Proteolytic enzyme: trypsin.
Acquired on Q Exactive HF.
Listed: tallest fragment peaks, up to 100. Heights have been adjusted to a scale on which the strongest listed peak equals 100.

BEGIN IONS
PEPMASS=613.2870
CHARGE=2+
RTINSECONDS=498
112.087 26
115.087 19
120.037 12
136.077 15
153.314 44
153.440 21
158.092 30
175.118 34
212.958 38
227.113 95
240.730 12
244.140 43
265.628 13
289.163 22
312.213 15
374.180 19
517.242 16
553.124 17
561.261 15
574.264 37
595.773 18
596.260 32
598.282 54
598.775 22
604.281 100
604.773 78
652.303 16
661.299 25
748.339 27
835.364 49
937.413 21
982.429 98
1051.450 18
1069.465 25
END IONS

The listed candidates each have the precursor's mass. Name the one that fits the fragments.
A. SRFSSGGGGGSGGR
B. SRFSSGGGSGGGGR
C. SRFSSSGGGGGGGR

SRFSSSGGGGGGGR, labeled C. Count of matched b and y ions: 10 for A, 10 for B and 12 for C.

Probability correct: 0.99
Fragment ions: 604.281 [precursor-H2O++] | 982.429 [y12] | 227.113 [b2-NH3] | 604.773 [precursor-NH3++] | 835.364 [y11] | 244.140 [b2] | 574.264 [y8] | 175.118 [y1] | 158.092 [y1-NH3] | 748.339 [y10] | 112.087 [imm R-NH3] | 661.299 [y9] | 289.163 [y3] | 937.413 [b11] | 374.180 [b3-NH3] | 1051.450 [b13] | 517.242 [y7] | 652.303 [b6] | 561.261 [y13-NH3++]